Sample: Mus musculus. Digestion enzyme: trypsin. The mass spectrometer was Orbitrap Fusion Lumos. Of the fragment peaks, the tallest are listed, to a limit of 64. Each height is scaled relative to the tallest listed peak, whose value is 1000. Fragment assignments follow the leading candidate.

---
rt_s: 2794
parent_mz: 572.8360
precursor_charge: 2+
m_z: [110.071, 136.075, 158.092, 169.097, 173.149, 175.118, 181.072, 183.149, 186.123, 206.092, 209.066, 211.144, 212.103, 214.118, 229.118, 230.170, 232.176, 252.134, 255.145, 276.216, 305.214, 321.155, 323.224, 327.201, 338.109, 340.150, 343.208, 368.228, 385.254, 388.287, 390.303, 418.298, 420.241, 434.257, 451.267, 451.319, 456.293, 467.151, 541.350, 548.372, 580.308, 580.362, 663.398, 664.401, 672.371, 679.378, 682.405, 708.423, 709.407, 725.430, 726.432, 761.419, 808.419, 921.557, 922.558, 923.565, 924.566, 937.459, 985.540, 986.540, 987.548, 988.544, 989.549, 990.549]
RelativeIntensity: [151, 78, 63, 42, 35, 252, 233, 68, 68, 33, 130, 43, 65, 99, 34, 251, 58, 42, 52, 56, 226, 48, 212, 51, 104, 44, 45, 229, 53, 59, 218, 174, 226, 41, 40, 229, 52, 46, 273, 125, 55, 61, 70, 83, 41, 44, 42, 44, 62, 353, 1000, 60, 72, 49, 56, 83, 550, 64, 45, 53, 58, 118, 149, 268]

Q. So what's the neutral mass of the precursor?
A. Mass (neutral) 1143.657 Da, computed as (m/z − 1.00728) × 2.

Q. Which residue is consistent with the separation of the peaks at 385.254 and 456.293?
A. Delta = 71.039; match: alanine (A) (residue mass 71.037).

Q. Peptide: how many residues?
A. The peptide has 8 residues.

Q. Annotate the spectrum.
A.
* 158.092 = y1-NH3
* 175.118 = y1
* 305.214 = tag ion
* 368.228 = y3-NH3
* 385.254 = y3
* 420.241 = b1
* 456.293 = y4
* 725.430 = y7

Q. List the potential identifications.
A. [+304.2071]-DPATAPLR [95%]

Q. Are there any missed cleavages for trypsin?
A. None were missed.